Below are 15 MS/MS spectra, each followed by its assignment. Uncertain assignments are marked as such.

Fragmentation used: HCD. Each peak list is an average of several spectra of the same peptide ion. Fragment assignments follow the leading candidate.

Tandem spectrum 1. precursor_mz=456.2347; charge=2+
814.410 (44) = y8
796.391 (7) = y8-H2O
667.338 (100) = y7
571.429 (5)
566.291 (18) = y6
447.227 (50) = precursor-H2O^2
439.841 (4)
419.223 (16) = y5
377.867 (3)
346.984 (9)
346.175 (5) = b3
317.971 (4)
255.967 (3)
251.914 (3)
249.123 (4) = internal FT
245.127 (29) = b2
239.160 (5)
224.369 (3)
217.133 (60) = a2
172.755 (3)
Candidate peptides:
1. PFTFGGGTK: very strong, 99%
PTMs: none
Explained intensity: 89%
Stretches of unproven order: G5-K9

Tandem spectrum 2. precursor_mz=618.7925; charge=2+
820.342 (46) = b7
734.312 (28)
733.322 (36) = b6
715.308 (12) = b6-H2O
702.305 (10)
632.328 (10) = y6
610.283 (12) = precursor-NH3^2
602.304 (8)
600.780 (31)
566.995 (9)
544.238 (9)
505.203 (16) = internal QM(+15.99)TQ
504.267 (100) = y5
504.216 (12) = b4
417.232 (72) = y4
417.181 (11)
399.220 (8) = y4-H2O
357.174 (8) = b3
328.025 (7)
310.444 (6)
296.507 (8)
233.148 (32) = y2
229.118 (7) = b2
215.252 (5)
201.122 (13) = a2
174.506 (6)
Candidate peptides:
1. DIQM(+15.99)TQSPSTL: very strong, 99%
PTMs: oxidation on M4
Explained intensity: 74%
Stretches of unproven order: D1-I2, P8-S9, T10-L11

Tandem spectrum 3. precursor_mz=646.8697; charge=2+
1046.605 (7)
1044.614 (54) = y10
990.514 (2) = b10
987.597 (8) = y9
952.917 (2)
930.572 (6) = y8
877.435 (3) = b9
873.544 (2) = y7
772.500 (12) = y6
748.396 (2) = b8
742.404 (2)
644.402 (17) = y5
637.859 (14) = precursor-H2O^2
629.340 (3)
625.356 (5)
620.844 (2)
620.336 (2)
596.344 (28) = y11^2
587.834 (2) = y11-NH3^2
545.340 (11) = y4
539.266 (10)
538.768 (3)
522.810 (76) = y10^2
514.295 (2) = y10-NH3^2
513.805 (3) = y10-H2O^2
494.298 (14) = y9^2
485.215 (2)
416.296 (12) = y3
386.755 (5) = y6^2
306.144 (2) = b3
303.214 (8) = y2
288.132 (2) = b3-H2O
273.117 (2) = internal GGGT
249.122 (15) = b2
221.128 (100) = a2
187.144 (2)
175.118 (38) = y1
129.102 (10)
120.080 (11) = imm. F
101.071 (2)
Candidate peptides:
1. TFGGGTKVEIKR: very strong, 99%
PTMs: none
Explained intensity: 89%
Stretches of unproven order: none

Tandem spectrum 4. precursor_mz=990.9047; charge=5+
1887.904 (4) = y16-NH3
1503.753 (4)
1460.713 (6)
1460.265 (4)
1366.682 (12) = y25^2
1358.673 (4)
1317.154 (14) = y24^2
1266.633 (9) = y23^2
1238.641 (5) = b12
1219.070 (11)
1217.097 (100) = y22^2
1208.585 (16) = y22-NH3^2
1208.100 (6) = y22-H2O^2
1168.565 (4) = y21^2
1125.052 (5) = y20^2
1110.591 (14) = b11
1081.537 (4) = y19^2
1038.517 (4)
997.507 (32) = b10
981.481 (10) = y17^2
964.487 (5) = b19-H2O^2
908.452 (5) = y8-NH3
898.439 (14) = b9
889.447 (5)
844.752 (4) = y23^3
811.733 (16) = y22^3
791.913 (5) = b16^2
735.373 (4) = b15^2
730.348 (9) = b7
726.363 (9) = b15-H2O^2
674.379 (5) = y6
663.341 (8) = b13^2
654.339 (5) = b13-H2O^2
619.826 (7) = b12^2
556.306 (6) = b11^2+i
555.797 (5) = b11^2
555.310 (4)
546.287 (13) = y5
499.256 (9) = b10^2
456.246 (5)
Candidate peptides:
1. TSGVHTFPAVLQSSGLYSLSSVVTVPSSSLGTQTYIC(+57.02)NVNHKPSNTK: strong, 90%
PTMs: carbamidomethylation on C37
Explained intensity: 89%
Stretches of unproven order: T1-F7, P8-A9, S14-G15, Y17-V22, S29-L30, G31-H41, P43-K47

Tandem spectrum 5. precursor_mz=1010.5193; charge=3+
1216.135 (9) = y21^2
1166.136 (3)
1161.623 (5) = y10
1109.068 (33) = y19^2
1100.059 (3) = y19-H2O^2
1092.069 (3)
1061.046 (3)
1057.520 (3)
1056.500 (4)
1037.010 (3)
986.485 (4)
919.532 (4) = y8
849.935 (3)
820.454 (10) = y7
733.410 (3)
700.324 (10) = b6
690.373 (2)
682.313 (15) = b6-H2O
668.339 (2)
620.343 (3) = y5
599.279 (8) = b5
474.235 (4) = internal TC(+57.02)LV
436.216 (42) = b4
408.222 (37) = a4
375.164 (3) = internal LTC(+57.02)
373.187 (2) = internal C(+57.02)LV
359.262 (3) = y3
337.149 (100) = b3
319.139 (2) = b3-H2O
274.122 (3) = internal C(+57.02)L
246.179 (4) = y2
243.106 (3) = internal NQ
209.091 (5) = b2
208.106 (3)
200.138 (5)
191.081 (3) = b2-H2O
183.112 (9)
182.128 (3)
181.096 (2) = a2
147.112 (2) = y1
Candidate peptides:
1. E(-18.01)PQVYTLPPSREEMTKNQVSLTC(+57.02)LVK: very strong, 99%
PTMs: cyclisation to pyroglutamate on E1 and carbamidomethylation on C23
Explained intensity: 85%
Stretches of unproven order: E1-P2, P8-K16, N17-Q18, S20-L21, T22-C23

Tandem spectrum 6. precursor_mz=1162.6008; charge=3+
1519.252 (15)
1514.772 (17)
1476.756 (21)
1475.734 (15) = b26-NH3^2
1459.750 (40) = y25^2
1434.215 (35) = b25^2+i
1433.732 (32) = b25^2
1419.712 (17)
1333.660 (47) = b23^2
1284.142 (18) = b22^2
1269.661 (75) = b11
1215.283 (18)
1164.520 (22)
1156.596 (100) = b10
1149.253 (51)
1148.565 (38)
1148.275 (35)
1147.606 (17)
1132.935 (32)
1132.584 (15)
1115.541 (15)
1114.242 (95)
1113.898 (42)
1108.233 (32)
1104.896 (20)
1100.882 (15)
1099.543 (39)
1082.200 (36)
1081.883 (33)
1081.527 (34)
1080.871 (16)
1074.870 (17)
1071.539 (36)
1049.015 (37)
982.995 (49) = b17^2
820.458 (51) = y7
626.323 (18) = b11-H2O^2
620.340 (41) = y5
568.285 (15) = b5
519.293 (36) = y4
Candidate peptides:
1. GQPREPQVYTLPPSREEMTKNQVSLTC(+57.02)LVK: strong, 90%
PTMs: carbamidomethylation on C27
Explained intensity: 43%
Stretches of unproven order: G1-E5, P6-T10, P12-E17, M18-Q22, S24-L25, C27-K30

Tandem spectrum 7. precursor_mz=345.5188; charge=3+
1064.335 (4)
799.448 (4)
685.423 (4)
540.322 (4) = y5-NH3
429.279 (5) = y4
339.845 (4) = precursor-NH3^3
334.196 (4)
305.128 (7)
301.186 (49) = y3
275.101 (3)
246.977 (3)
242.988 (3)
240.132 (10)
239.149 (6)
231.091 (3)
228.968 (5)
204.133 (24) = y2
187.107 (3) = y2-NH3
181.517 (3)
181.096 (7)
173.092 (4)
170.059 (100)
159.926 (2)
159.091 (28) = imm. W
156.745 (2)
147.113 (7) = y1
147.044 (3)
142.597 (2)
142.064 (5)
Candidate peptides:
1. WYQQKPGK: very strong, 99%
PTMs: none
Explained intensity: 40%
Stretches of unproven order: W1-Q4

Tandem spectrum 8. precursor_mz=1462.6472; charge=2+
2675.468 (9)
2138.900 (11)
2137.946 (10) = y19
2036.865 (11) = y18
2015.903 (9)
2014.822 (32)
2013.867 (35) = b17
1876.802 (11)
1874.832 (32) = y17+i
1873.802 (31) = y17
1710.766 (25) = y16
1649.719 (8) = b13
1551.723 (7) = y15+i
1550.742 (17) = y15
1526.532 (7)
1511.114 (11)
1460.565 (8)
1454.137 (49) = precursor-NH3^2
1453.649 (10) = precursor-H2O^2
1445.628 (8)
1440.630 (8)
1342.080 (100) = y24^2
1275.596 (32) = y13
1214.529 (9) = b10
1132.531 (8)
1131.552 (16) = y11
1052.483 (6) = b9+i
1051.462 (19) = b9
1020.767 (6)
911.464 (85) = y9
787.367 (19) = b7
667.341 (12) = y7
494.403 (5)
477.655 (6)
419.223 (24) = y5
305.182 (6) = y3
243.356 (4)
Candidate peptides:
1. LQPDDFATYYC(+57.02)FQGSGYPFTFGGGTK: strong, 90%
PTMs: carbamidomethylation on C11
Explained intensity: 80%
Stretches of unproven order: L1-Q2, P3-A7, F12-Q13, G14-S15, G16-Y17, P18-F19, T20-F21, G24-K26

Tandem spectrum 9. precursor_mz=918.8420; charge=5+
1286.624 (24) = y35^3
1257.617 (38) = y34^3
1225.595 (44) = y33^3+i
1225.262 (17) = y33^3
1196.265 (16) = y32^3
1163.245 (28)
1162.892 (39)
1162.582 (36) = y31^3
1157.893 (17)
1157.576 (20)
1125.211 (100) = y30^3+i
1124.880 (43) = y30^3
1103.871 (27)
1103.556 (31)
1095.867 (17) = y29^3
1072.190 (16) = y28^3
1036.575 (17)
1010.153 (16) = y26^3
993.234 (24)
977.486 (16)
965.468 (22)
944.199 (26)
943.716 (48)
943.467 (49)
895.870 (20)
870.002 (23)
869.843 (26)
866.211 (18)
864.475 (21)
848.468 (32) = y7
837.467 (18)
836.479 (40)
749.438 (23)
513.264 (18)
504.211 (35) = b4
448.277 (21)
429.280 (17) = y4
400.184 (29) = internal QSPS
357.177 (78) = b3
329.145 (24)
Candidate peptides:
1. DIQM(+15.99)TQSPSTLSASVGDRVTITC(+57.02)SASSRVGYM(+15.99)HWYQQKPGK: weak, 55%
2. DIQM(+15.99)TQSPSTLSASVGDRVTITC(+57.02)SASSRVGYMHW(+15.99)YQQKPGK: very weak, 10%
3. DIQMTQSPSTLSASVGDRVTITC(+57.02)SASSRVGYM(+15.99)HW(+15.99)YQQKPGK: very weak, 5%
4. DIQM(+15.99)TQSPSTLSASVGDRVTITC(+57.02)SASSRVGYMH(+15.99)WYQQKPGK: very weak, 5%
The peaks do not settle the modification site.

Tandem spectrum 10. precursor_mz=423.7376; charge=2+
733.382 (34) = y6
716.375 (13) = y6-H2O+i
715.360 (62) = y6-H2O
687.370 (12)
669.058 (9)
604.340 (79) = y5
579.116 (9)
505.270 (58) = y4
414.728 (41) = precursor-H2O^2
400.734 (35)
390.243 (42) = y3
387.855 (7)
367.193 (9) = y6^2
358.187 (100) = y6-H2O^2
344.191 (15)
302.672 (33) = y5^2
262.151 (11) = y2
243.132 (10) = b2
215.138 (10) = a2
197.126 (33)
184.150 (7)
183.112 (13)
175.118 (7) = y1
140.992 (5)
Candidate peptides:
1. LT(+27.99)VDKSR: very strong, 99%
PTMs: formylation on T2
Explained intensity: 78%
Stretches of unproven order: none

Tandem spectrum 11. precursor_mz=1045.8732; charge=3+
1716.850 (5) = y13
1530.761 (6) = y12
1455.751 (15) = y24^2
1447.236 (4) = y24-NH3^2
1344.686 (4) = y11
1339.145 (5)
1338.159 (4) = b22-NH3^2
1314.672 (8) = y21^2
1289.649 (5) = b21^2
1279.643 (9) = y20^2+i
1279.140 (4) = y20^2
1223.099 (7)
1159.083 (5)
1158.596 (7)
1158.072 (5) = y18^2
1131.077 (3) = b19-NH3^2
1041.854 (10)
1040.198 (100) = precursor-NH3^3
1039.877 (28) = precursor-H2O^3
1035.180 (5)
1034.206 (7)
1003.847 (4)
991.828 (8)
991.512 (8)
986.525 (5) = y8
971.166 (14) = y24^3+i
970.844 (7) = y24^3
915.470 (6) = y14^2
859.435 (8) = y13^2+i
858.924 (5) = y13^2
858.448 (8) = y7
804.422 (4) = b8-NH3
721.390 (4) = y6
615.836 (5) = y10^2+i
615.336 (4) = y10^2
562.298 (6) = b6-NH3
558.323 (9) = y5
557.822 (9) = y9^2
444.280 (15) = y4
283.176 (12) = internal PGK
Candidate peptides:
1. QPPGKALEWLADIWWDDKKHYNPSLK: very strong, 99%
PTMs: none
Explained intensity: 83%
Stretches of unproven order: Q1-P2, P3-K5, L7-E8, W9-D12, P23-K26

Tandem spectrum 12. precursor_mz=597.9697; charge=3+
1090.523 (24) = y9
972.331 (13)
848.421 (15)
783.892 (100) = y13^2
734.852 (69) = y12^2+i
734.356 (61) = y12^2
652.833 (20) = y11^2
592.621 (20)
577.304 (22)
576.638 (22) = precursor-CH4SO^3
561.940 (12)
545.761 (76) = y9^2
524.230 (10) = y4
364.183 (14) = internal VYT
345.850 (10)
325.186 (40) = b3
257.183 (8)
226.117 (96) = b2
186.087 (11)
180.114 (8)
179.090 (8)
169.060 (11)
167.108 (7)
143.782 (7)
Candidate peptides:
1. PQVYTLPPSREEM(+15.99)TK: strong, 85%
PTMs: oxidation on M13
Explained intensity: 78%
Stretches of unproven order: P1-Q2, T5-L6, P7-E11, E12-K15

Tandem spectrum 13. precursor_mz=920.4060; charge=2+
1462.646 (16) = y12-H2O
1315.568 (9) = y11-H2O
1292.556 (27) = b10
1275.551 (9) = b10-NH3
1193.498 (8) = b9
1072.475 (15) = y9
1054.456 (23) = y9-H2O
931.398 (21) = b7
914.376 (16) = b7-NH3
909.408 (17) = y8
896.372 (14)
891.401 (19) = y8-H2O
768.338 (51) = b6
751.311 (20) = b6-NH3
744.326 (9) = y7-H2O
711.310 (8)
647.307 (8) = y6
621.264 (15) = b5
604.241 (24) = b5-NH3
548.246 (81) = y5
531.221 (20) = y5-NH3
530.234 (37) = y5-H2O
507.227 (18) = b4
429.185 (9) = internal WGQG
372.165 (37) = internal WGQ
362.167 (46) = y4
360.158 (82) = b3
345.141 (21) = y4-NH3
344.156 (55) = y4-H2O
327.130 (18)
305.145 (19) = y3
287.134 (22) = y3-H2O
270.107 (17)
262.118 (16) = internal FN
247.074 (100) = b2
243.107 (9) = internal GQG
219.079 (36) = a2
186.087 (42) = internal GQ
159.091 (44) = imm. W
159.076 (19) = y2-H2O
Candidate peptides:
1. DMIFNFYFDVWGQGT: very strong, 99%
PTMs: none
Explained intensity: 95%
Stretches of unproven order: D1-M2, F8-D9, Q13-T15

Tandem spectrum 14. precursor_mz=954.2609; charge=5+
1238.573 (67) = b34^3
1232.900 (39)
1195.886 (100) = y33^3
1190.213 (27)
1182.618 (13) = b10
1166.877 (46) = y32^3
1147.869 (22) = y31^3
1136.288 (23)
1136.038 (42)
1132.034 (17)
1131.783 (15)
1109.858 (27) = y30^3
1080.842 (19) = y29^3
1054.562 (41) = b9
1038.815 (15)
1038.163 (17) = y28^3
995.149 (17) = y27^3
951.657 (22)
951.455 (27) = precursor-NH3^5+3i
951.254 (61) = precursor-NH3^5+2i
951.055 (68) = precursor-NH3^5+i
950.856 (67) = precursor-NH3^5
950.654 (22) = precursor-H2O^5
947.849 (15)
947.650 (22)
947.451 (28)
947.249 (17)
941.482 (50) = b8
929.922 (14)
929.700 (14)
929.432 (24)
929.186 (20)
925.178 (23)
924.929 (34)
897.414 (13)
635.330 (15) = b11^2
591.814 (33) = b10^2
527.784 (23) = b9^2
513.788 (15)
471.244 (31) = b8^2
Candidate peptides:
1. VQWKVDNALQSGNSQESVTEQDSKDSTYSLSSTLTLSKADYEK: weak, 60%

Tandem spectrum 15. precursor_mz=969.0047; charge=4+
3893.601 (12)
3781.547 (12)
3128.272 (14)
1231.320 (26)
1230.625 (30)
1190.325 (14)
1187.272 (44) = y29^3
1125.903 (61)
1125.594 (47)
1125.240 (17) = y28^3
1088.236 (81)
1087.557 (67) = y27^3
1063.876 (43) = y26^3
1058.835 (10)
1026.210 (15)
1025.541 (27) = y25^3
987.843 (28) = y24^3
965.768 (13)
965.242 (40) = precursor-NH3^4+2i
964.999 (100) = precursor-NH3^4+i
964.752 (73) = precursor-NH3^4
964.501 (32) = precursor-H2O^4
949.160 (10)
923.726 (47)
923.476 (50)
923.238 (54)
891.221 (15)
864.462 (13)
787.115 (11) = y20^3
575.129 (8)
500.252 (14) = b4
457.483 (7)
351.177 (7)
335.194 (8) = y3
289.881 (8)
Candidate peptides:
1. ALEWLADIWWDDKKHYNPSLKDRLTISKDTSK: strong, 90%
PTMs: none
Explained intensity: 48%
Stretches of unproven order: A1-E3, W9-D12, K13-D29, T30-K32